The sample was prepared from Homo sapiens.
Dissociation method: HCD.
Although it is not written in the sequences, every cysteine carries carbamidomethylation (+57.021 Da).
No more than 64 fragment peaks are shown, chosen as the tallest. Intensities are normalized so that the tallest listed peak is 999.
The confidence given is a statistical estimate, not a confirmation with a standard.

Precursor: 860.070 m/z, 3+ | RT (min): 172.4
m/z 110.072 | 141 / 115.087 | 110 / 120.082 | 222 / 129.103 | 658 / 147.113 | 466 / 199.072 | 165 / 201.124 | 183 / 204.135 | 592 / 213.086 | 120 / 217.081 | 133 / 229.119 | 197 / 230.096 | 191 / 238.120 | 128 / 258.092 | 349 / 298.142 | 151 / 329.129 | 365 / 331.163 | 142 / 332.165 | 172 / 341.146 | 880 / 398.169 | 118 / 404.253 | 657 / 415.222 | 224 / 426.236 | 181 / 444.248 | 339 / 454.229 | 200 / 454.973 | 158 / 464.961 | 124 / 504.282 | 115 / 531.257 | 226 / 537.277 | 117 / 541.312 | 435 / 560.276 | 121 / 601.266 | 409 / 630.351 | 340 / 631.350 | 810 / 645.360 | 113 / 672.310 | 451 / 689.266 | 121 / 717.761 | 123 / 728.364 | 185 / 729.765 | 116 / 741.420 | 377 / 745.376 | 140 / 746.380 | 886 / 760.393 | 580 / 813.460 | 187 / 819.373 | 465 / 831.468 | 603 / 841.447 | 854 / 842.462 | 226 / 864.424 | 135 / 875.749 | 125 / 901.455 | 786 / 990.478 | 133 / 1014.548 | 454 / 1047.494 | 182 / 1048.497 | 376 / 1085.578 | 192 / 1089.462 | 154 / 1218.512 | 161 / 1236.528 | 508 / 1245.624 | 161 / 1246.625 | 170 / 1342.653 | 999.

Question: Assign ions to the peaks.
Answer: {"110.072": "H immonium", "120.082": "F immonium", "129.103": "y1-H2O", "147.113": "y1", "199.072": "internal SE-H2O", "201.124": "internal SL", "204.135": "y2", "213.086": "b2", "217.081": "internal SE", "230.096": "internal PC-CO", "258.092": "internal PC", "329.129": "internal PCA", "332.165": "internal LM(ox)A", "341.146": "b3", "404.253": "y4", "426.236": "a4", "454.229": "b4", "541.312": "y5", "601.266": "b5", "672.310": "b6", "741.420": "y7", "819.373": "b7", "901.455": "y8", "1014.548": "y9", "1085.578": "y10", "1089.462": "b11-H2O", "1218.512": "b12-H2O", "1236.528": "b12", "1245.624": "y11", "1246.625": "y11 M+1", "1342.653": "y12"}

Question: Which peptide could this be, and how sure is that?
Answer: PDQLM(ox)AFGGSSEPCALCSLHSIGK
Posterior probability: 90%

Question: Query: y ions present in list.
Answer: y1, y2, y4, y5, y7, y8, y9, y10, y11 and y12.